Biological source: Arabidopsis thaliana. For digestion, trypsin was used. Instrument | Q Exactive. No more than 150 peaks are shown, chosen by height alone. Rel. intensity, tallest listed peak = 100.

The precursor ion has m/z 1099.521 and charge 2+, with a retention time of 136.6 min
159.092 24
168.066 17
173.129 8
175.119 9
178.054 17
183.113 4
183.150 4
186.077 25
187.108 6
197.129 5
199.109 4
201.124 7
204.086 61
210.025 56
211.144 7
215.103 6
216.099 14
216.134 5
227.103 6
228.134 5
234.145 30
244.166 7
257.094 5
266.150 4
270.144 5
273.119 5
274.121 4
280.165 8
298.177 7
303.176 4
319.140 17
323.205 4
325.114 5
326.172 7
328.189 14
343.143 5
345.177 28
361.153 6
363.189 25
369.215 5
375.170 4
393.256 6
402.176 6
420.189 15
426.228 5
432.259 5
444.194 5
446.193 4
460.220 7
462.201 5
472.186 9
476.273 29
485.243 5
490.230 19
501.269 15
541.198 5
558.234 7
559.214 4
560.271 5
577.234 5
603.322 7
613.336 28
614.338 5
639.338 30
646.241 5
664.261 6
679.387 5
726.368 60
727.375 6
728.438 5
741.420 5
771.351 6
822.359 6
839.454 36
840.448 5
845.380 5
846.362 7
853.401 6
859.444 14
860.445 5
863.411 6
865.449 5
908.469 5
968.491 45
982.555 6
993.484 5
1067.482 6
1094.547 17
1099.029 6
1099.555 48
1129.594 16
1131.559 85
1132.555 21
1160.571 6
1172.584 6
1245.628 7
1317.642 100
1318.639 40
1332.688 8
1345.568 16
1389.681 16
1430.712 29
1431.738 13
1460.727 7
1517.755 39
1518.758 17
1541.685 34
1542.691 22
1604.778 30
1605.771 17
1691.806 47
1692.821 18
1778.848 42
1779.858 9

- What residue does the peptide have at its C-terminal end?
  Lysine, symbol K.

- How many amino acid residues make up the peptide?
  The peptide is 19 residues long.

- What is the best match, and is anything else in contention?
  FGNTSSSSLWYELSYIESK [high, 99%]

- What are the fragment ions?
  159.092	immonium W
173.129	int(SL-CO)
183.113	int(SL-H2O)
201.124	int(SL)
216.099	int(NT)
216.134	y2-H2O
234.145	y2
273.119	int(GNT)
319.140	b3
345.177	y3-H2O
363.189	y3
402.176	b4-H2O
420.189	b4
476.273	y4
577.234	b6-NH3
639.338	y5
664.261	b7-NH3
726.368	y6
727.375	y6 M+1
839.454	y7
968.491	y8
1067.482	b10
1131.559	y9
1132.555	y9 M+1
1317.642	y10
1318.639	y10 M+1
1430.712	y11
1517.755	y12
1518.758	y12 M+1
1541.685	b14-H2O
1542.691	b14-H2O M+1
1604.778	y13
1605.771	y13 M+1
1691.806	y14
1692.821	y14 M+1
1778.848	y15
1779.858	y15 M+1

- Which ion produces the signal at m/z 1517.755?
  The identity of the m/z 1517.755 peak is y12: the last 12 residues (SLWYELSYIESK), charge 1+.

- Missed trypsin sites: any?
  No.